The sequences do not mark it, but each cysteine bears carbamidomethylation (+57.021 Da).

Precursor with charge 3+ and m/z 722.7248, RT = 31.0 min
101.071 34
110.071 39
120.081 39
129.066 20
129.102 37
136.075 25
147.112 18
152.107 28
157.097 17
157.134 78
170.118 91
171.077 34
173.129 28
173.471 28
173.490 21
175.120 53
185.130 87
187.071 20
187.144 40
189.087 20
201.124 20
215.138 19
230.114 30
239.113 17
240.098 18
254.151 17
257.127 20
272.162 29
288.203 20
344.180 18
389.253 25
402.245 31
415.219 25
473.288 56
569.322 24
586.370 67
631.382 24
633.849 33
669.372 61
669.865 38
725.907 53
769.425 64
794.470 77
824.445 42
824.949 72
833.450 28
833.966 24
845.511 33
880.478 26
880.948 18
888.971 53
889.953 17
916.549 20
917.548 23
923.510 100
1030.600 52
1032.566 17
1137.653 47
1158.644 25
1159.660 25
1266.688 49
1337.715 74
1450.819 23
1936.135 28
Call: LASTQQSLAEK[hydroxyisobutyryl]EAHLANLR
Probability correct: 90%
Lower-ranked matches: n/a
PTMs: hydroxyisobutyrylation on K11 | Precursor mass error: +3.9 ppm | Bonds covered: 15 of 18 | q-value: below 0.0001
Annotated peaks: {"923.510": "y8", "185.130": "b2", "157.134": "a2", "794.470": "y7", "1337.715": "y11", "824.949": "y14-17(2+)", "586.370": "y5", "769.425": "y13(2+)", "669.372": "y11(2+)", "473.288": "y4", "725.907": "y12(2+)", "175.120": "y1", "888.971": "y15-17(2+)", "1266.688": "y10", "1137.653": "y9", "824.445": "y14-18(2+)", "110.071": "Imm-H", "101.071": "Imm-Q", "171.077": "int(ST-18)", "633.849": "y10(2+)", "402.245": "y3", "230.114": "int(TQ)", "272.162": "b3", "173.129": "int(SL-28)", "833.450": "y14(2+)", "415.219": "int(AEK[hydroxyisobutyryl])", "569.322": "y9(2+)", "1450.819": "y12", "201.124": "int(SL)", "288.203": "y2", "189.087": "int(ST)", "257.127": "int(QQ)", "254.151": "b3-18"}

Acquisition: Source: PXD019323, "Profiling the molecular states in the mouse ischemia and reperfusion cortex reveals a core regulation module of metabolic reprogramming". The sample is from Mus musculus. enzyme=trypsin. Instrument used: Q Exactive Plus. Fragmentation used: HCD.